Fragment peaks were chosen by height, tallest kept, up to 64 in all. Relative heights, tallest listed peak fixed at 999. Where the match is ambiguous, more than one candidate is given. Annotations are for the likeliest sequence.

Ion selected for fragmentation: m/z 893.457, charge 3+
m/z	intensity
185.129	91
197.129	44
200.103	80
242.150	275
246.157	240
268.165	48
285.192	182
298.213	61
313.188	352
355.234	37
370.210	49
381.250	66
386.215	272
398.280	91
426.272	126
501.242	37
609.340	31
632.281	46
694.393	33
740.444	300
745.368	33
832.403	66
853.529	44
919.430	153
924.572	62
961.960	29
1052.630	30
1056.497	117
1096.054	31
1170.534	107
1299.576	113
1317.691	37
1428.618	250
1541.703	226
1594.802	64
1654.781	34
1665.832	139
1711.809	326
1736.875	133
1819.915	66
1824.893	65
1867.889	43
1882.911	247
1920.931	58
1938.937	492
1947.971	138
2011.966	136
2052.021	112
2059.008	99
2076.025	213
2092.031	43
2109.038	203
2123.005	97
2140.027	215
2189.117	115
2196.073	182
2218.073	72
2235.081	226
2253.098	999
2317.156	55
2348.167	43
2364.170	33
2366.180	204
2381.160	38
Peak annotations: 185.129: internal AI, 200.103: internal GAA, 242.150: b(3), 285.192: a(4), 313.188: b(4), 386.215: y(4), 398.280: a(5), 426.272: b(5), 501.242: y(5), 609.340: b(8)-H2O, 632.281: y(6), 745.368: y(7), 832.403: y(8), 919.430: y(9), 1056.497: y(10), 1170.534: y(11), 1299.576: y(12), 1428.618: y(13), 1541.703: y(14), 1654.781: y(15), 1711.809: y(16), 1824.893: y(17), 1920.931: y(19)-H2O, 1938.937: y(19), 2052.021: y(20), 2092.031: y(21)-NH3, 2109.038: y(21), 2196.073: y(22), 2235.081: y(23)-H2O, 2253.098: y(23), 2348.167: y(24)-H2O, 2366.180: y(24)
Candidates:
  IGAAIGSGIGGLGLIEENHSSLMN(deam)GGPR: 99%
Modified residues: deamidation on N24 | Molecular formula: C113H188N34O39S | Monoisotopic mass: 2677.3494 Da | Cleavages seen: 21 of 27 | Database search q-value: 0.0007

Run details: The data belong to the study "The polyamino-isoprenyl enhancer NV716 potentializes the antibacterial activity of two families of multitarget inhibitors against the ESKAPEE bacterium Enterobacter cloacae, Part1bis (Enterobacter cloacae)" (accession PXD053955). Organism of origin: Enterobacter cloacae. Sample conditions: strain: ATCC 23355; material: cell lysate; extract: streptavidin enrichment of click-labelled proteins. Proteins were cut into peptides with trypsin. What were the spectra measured on? Q Exactive Plus. Charge deconvolution was applied to those fragments whose charge was readable.